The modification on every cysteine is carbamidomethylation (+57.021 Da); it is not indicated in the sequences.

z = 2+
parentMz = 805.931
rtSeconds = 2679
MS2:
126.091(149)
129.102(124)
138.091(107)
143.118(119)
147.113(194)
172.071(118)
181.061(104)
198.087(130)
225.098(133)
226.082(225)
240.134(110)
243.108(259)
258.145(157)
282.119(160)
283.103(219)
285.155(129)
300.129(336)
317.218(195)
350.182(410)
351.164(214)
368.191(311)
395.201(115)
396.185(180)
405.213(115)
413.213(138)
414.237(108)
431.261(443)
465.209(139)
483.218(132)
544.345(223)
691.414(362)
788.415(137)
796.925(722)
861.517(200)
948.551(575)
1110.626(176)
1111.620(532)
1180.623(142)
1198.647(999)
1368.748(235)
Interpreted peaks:
y1	147.113
y3	317.218
y4	431.261
y5	544.345
y6	691.414
y7	861.517
y8	948.551
y9	1111.620
y10	1198.647
y12	1368.748
b2	243.108
b3	300.129
b4	413.213
y1-H2O	129.102
y4-NH3	414.237
b2-H2O	225.098
b2-NH3	226.082
b3-H2O	282.119
b3-NH3	283.103
b4-H2O	395.201
b4-NH3	396.185
b5-NH3	483.218
precursor-H2O^2	796.925
int(NG)	172.071
int(SK(ac)-H2O)	240.134
int(SK(ac))	258.145
int(NGI)	285.155
int(SK(ac)F)	405.213
immonium K(ac)-NH3	126.091
immonium K(ac)	143.118
ID: QNGISYSK(ac)FINGLK
Reliability: 90%
Alternatives: none in contention
PTMs: acetylation on K8 | Elemental formula: C73H115N19O22 | Theoretical neutral mass: 1609.8464 Da | Cleavages seen: 11 of 13 | Observed mass: 1609.847 Da | Order not shown by the fragments: Q1-N2, G12-L13

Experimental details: Experimental condition: method: data-dependent acquisition. The protein sample was treated with trypsin for digestion. Spectra were acquired by HCD fragmentation.